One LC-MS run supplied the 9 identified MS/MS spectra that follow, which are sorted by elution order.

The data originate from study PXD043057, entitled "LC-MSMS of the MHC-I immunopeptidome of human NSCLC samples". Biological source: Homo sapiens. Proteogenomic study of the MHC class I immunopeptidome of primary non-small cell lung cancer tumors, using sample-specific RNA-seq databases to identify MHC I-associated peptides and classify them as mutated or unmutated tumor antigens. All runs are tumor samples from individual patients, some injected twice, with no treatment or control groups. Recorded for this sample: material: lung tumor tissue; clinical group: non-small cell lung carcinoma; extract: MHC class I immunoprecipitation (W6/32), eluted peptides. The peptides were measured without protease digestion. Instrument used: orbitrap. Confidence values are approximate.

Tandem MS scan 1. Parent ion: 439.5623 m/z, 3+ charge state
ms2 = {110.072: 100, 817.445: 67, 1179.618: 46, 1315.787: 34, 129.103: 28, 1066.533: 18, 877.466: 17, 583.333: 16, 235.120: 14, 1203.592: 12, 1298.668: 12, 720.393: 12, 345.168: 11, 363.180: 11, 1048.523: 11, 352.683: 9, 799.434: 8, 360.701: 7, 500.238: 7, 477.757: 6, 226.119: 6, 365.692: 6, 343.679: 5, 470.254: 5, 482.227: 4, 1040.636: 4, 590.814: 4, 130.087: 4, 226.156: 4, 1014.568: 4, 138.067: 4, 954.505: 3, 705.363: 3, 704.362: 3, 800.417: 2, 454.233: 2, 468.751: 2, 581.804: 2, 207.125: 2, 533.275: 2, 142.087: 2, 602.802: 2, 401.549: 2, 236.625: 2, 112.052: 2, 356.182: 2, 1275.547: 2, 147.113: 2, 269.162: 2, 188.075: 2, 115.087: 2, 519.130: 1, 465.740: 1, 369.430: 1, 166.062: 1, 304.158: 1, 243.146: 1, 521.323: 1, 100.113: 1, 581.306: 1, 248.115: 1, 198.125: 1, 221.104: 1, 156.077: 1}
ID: HPQHPHGRTHL (0.99)
Error: +0.3 ppm
Residues the ladder does not order: G7-T9, H10-L11
Fragment assignments:
110.072 imm(H)
198.125 int(PQ-CO)
207.125 a2
226.119 int(PQ)
235.120 b2
269.162 y2
345.168 b3-H2O
360.701 y6²⁺
363.180 b3
468.751 y8-H2O²⁺
477.757 y8²⁺
482.227 b4-H2O
500.238 b4
533.275 y9-NH3²⁺
581.306 y10-H2O²⁺
581.804 y10-NH3²⁺
583.333 y5
720.393 y6
799.434 y7-H2O
800.417 y7-NH3
817.445 y7
954.505 y8
1048.523 b9
1179.618 y10

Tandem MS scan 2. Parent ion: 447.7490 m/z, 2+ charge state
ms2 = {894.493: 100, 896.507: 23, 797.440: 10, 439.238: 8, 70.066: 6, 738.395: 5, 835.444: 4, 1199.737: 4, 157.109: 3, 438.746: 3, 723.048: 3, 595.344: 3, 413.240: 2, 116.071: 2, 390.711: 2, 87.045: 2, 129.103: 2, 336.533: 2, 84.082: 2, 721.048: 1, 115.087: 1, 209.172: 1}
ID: RPAGGRPSP (0.90)
Error: +0.3 ppm
Residues the ladder does not order: P2-G5, P7-S8
Fragment assignments:
70.066 imm(P)
116.071 y1
438.746 precursor-H2O²⁺
439.238 b5
595.344 b6
738.395 y8
894.493 precursor

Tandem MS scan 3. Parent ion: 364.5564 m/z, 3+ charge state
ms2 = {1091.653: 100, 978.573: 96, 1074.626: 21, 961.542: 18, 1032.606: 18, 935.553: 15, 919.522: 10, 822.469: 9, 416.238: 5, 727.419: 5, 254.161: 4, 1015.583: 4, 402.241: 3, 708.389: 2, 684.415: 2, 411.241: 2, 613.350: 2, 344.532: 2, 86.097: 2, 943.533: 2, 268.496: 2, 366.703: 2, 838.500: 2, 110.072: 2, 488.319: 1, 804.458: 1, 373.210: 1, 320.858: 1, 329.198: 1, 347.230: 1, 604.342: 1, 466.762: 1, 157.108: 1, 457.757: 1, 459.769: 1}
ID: RPHGRTVRL (0.90)
Error: +0.2 ppm
Residues the ladder does not order: H3-R5, T6-V7, R8-L9
Fragment assignments:
86.097 imm(L/I)
110.072 imm(H)
254.161 b2
373.210 b3-H2O
411.241 y7-NH3²⁺
459.769 y8-NH3²⁺
488.319 y4
604.342 b5
684.415 y6-NH3
804.458 b7
838.500 y7
935.553 y8
943.533 b8-NH3
1091.653 precursor

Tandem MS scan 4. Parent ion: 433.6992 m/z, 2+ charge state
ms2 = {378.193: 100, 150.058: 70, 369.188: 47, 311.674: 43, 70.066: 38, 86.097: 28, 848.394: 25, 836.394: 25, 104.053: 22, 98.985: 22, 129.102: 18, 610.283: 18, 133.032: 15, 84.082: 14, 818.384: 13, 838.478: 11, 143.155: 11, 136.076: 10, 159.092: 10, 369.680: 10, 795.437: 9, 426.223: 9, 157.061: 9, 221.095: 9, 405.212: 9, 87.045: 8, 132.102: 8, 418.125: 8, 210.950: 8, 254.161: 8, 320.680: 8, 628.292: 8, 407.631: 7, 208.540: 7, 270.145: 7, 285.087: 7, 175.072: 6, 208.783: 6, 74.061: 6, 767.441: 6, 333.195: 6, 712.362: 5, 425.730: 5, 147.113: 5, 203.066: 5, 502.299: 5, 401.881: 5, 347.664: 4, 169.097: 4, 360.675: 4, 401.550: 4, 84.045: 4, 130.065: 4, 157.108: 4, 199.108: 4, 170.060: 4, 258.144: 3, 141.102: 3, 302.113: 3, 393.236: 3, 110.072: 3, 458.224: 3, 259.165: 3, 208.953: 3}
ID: TPATSSTAM (0.99)
Error: -1.5 ppm
Residues the ladder does not order: T1-P2, T4-S5, S6-T7
Fragment assignments:
70.066 imm(P)
74.061 a1
104.053 imm(M)
150.058 y1
199.108 b2
221.095 y2
270.145 b3
458.224 b5
628.292 b7-H2O

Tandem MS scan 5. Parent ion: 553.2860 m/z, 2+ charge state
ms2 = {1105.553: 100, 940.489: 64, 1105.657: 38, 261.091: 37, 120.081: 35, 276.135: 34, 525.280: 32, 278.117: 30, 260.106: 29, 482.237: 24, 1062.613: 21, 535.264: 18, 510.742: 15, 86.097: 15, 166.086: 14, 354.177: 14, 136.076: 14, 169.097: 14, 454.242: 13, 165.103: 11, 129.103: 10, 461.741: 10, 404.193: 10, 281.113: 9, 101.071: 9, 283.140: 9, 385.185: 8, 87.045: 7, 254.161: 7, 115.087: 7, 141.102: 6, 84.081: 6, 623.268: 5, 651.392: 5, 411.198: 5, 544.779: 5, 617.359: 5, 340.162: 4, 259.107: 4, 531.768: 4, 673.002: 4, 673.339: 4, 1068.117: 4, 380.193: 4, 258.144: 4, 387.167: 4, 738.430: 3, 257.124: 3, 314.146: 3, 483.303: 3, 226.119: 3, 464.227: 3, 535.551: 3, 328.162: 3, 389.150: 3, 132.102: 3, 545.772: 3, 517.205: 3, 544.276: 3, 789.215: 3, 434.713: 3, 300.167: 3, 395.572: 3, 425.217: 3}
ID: RPKTPASSDF (0.99)
Error: +1.0 ppm
Residues the ladder does not order: R1-P2, K3-T4, P5-A6
Fragment assignments:
84.081 imm(K-NH3)
120.081 imm(F)
166.086 y1
254.161 b2
281.113 y2
461.741 b9-H2O²⁺
483.303 b4
544.276 precursor-H2O²⁺
623.268 y6
651.392 b6
738.430 b7
940.489 b9

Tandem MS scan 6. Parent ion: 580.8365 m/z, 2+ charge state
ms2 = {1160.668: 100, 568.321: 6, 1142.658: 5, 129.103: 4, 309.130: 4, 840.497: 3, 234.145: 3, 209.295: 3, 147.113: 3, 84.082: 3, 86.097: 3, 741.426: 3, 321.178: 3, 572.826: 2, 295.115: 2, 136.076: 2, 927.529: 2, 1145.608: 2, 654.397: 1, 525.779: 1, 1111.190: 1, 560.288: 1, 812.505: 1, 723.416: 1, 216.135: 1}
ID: RLLEAASVSSK (0.90)
Error: +2.0 ppm
Residues the ladder does not order: R1-A6
Fragment assignments:
84.082 imm(K-NH3)
86.097 imm(L/I)
129.103 y1-H2O
147.113 y1
216.135 y2-H2O
234.145 y2
321.178 y3
654.397 b6
723.416 b7-H2O
741.426 b7
812.505 a8
840.497 b8
927.529 b9
1160.668 precursor

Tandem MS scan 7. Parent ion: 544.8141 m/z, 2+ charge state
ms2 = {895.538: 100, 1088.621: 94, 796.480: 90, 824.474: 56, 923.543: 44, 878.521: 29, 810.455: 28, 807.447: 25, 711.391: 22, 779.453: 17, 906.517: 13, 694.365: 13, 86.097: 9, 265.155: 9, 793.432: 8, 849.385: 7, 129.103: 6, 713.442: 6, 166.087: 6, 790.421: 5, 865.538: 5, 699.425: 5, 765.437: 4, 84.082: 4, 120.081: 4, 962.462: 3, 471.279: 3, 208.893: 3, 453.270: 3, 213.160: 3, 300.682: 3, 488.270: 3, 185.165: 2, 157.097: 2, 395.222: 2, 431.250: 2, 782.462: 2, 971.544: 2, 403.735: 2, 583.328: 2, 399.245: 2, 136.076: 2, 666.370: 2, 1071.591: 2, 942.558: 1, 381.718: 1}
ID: SPRKNQIVF (0.99)
Error: -0.2 ppm
Residues the ladder does not order: S1-N5
Fragment assignments:
84.082 imm(K-NH3)
86.097 imm(L/I)
120.081 imm(F)
157.097 a2
166.087 y1
265.155 y2
399.245 int(RKN)
403.735 b7-H2O²⁺
453.270 b8-H2O²⁺
583.328 b5
694.365 b6-NH3
711.391 b6
796.480 a7
807.447 b7-NH3
824.474 b7
906.517 b8-NH3
923.543 b8
1088.621 precursor

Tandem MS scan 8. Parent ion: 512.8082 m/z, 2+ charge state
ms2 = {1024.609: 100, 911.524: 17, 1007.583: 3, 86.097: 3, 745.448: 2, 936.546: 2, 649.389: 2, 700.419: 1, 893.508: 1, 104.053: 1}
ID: APRAPRLML (0.90)
Error: +0.7 ppm
Residues the ladder does not order: A1-R3, A4-R6, L7-M8
Fragment assignments:
86.097 imm(L/I)
104.053 imm(M)
649.389 b6
700.419 y6
745.448 b7-NH3
893.508 b8
936.546 y8-NH3
1024.609 precursor

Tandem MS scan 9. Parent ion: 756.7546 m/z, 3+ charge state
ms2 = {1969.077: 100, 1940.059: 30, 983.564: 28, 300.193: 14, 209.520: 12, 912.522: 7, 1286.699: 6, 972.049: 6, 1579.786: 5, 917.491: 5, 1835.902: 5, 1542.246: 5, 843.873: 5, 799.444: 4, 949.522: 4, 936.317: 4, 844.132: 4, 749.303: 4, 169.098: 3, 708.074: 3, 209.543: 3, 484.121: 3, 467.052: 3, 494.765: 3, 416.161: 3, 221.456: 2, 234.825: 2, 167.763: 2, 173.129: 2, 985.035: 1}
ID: IAGSRTAAALAPASLTSARMAPAL (0.90)
Error: -0.0 ppm
Residues the ladder does not order: I1-S4, R5-A9, P12-L15, T16-M20, P22-L24
Fragment assignments:
169.098 int(AP)
300.193 y3
799.444 b9
912.522 b10
917.491 y9
949.522 b20²⁺
983.564 b11
985.035 b21²⁺
1940.059 y20
1969.077 b21